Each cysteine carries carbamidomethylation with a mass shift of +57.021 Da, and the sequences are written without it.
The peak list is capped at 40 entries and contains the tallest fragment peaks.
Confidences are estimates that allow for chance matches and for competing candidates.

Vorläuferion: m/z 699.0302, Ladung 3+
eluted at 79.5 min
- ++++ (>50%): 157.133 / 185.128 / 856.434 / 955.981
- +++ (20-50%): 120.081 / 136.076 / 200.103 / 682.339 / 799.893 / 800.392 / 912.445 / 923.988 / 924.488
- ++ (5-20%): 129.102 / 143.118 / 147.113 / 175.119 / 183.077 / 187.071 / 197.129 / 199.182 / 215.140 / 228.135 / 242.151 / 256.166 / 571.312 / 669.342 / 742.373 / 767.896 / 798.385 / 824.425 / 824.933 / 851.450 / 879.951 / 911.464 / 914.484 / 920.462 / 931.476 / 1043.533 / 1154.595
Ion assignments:
175.119	y1 +R
669.342	y5
798.385	y6 +E
911.464	y7 +L
1154.595	y9 +DK
742.373	y12++ +DTL
799.893	y13++ +D
856.434	y14++ +L
920.462	y15++ +Q
955.981	y16++ +A
185.128	b2 +AL
256.166	b3 +A
767.896	y13-CH4SO++
923.988	y16-CH4SO++
157.133	a2
197.129	internal-TL-H2O
200.103	internal-AQ
215.140	internal-TL
242.151	internal-QL
120.081	imm(F)
800.392	y13++ M+1
924.488	y16-CH4SO++ M+1
Possible peptides:
1. ALAQLDDTLDKLESM[+15.9949]FLR (prob. 0.99)
Modifications: oxidation on M15; Theoretical neutral mass: 2094.0667 Da; Error: +1.0 ppm; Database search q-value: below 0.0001; Measured neutral mass: 2094.069 Da

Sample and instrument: Sample origin: Scophthalmus maximus. Sample details: material: liver lipid droplets; time: 48 hours post-injection; treatment: PBS injection (control). The protein sample was treated with trypsin for digestion. The fragmentation method was HCD, and the measurements were made on Q Exactive HF.